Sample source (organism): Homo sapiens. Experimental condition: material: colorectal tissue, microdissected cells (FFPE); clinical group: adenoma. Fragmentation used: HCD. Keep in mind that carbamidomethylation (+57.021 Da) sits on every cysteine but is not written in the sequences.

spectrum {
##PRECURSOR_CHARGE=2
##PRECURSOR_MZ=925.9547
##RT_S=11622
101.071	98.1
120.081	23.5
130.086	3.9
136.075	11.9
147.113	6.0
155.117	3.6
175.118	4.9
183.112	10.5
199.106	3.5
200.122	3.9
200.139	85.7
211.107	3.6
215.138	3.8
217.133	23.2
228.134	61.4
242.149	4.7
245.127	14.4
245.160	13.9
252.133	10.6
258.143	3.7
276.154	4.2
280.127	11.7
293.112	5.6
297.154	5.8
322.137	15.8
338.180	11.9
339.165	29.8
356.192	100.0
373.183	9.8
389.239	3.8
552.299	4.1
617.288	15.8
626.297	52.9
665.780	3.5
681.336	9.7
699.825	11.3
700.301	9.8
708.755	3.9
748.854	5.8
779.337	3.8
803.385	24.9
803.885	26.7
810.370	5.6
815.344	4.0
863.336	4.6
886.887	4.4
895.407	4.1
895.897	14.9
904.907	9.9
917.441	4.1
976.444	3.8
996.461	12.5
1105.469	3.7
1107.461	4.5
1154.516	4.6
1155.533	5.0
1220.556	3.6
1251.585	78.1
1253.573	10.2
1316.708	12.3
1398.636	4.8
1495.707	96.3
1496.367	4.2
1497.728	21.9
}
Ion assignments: {"y1+": 147.11, "y2+": 276.15, "y3+": 389.24, "y4+": 552.30, "y5+": 681.34, "y7+": 996.46, "y9+": 1154.52, "y10+": 1251.59, "y10++": 626.30, "y11+": 1398.64, "y11++": 699.83, "y12+": 1495.71, "b2+": 228.13, "b3+": 356.19, "y1-NH3+": 130.09, "y2-H2O+": 258.14, "y10-H2O++": 617.29, "y13-H2O++": 803.39, "y13-NH3++": 803.89, "b2-NH3+": 211.11, "b3-H2O+": 338.18, "b3-NH3+": 339.17, "a2+": 200.14, "parent-NH3++": 917.44, "PF-CO internal": 217.13, "LQ internal": 242.15, "PF internal": 245.13, "EY internal": 293.11, "QPF internal": 373.18, "Imm-Q": 101.07, "Imm-F": 120.08, "Imm-Y": 136.08}
Leading candidate: NLQPFPGTWEEYLEK - confident
Modifications: none
Protein match: Sulfotransferase 1B1 (SULT1B1, O43704)
Species: Homo sapiens
Residues the ladder does not order: N1-L2, G7-T8, W9-E10